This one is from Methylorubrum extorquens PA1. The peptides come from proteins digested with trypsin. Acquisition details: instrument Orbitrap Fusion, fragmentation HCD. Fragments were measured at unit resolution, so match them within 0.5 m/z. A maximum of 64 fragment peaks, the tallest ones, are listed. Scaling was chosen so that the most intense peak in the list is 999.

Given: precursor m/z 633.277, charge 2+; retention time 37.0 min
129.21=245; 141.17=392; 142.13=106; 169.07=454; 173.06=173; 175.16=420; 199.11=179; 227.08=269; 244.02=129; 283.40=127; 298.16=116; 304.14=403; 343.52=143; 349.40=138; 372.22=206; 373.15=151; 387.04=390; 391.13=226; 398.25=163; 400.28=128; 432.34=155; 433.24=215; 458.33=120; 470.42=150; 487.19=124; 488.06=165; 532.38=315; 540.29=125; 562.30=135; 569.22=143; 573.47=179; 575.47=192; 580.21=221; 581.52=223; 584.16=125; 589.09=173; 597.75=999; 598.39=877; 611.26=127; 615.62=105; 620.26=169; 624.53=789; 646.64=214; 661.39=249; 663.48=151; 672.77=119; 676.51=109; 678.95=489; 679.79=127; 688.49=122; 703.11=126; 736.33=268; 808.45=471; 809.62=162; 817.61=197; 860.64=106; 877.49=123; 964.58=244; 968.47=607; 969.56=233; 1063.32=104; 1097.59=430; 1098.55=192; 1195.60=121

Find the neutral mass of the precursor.
Computed: 1264.539 Da. Method: (m/z − 1.00728) × 2.

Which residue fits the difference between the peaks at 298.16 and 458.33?
Subtraction gives 160.17, which matches the residue mass of cysteine (C) with carbamidomethylation (160.03).

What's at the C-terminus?
R, that is, arginine.

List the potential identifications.
- APEC(+57.02)FEVEER (0.99)

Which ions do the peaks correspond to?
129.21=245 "?"; 141.17=392 "a2"; 142.13=106 "?"; 169.07=454 "b2"; 173.06=173 "?"; 175.16=420 "y1"; 199.11=179 "?"; 227.08=269 "?"; 244.02=129 "?"; 283.40=127 "?"; 298.16=116 "b3"; 304.14=403 "y2"; 343.52=143 "?"; 349.40=138 "?"; 372.22=206 "?"; 373.15=151 "?"; 387.04=390 "?"; 391.13=226 "?"; 398.25=163 "?"; 400.28=128 "?"; 432.34=155 "?"; 433.24=215 "y3"; 458.33=120 "b4"; 470.42=150 "?"; 487.19=124 "?"; 488.06=165 "?"; 532.38=315 "y4"; 540.29=125 "?"; 562.30=135 "?"; 569.22=143 "?"; 573.47=179 "?"; 575.47=192 "?"; 580.21=221 "?"; 581.52=223 "?"; 584.16=125 "?"; 589.09=173 "?"; 597.75=999 "y9^2"; 598.39=877 "?"; 611.26=127 "?"; 615.62=105 "?"; 620.26=169 "?"; 624.53=789 "parent-18^2"; 646.64=214 "?"; 661.39=249 "y5"; 663.48=151 "?"; 672.77=119 "?"; 676.51=109 "?"; 678.95=489 "?"; 679.79=127 "?"; 688.49=122 "?"; 703.11=126 "?"; 736.33=268 "?"; 808.45=471 "y6"; 809.62=162 "y6 iso1"; 817.61=197 "?"; 860.64=106 "?"; 877.49=123 "?"; 964.58=244 "?"; 968.47=607 "y7"; 969.56=233 "y7 iso1"; 1063.32=104 "?"; 1097.59=430 "y8"; 1098.55=192 "y8 iso1"; 1195.60=121 "?"

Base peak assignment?
The m/z 597.75 peak is y9^2, meaning the last 9 residues (PECFEVEER), charge 2+.